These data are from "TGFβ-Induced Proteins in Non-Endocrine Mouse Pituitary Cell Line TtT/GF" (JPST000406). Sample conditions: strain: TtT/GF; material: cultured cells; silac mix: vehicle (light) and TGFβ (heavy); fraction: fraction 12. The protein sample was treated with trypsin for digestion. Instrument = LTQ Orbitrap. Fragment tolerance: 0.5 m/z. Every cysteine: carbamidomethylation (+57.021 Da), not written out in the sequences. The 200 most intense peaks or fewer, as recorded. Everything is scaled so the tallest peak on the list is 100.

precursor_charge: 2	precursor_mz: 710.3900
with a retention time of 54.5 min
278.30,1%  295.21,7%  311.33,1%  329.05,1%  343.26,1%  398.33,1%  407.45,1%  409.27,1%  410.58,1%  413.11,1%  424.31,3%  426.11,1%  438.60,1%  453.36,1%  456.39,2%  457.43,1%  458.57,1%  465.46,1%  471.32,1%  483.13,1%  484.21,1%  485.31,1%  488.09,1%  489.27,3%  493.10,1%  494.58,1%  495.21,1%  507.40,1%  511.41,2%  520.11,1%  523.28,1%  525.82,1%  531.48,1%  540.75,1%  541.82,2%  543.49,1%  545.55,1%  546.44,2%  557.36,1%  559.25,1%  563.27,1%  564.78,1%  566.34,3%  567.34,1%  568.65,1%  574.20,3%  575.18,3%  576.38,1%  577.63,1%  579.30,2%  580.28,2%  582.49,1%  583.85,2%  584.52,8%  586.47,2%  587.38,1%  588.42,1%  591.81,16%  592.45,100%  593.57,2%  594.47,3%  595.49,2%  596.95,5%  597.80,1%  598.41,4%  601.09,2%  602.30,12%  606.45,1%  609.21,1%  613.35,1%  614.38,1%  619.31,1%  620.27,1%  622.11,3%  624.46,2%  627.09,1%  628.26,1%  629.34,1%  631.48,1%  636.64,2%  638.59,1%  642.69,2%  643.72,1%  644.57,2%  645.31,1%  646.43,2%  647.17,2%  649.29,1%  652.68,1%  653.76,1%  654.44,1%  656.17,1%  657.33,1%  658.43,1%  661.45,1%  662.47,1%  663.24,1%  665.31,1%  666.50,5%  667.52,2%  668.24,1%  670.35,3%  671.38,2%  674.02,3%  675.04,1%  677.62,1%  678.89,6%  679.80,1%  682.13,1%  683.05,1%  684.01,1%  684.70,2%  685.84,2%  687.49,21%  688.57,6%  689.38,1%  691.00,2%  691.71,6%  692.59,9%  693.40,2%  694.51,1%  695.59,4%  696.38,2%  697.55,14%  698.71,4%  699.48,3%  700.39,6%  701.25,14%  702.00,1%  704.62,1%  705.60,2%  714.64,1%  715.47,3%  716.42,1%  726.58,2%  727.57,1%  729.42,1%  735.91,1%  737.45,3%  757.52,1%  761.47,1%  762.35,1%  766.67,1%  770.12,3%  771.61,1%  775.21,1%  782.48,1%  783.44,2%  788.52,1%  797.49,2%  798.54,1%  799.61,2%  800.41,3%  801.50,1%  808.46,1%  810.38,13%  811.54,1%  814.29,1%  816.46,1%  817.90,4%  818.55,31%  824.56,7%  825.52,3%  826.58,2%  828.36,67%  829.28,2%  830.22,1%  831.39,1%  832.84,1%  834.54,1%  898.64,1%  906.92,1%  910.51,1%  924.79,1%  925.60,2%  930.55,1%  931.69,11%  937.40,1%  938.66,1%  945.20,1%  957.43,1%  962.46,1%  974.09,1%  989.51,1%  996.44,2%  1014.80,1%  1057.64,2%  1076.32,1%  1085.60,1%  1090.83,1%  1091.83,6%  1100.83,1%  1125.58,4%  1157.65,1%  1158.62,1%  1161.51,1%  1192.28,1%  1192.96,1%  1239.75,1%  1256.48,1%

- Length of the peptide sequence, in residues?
  Residue count: 13.

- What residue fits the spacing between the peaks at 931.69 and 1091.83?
  The match is cysteine (C) with carbamidomethylation: gap 160.14, residue mass 160.03.

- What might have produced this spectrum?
  AGVTCIILPAENR(+6.02) - 0.99

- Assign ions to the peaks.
  y2 295.21
y3 424.31
b5 489.27
y5 592.45
y5 M+1 593.57
y10(2+) 596.95
b6 602.30
y11(2+) 646.43
y6-18 or a7 687.49
b7-18 697.55
b7-18 M+1 698.71
precursor-18(2+) 701.25
b7 715.47
b7 M+1 716.42
b8-18 810.38
b8-18 M+1 811.54
y7 818.55
b8 828.36
b8 M+1 829.28
y8 931.69
y9 1091.83
b11 1125.58

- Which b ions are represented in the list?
  b5, b6, b7, b8 and b11.

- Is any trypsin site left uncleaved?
  No missed cleavages.

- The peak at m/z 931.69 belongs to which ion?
  m/z 931.69, ion y8, the last 8 residues (IILPAENR), charge 1+.

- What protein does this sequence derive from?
  Lon protease homolog, mitochondrial (Lonp1, Q8CGK3), residues 894 to 906.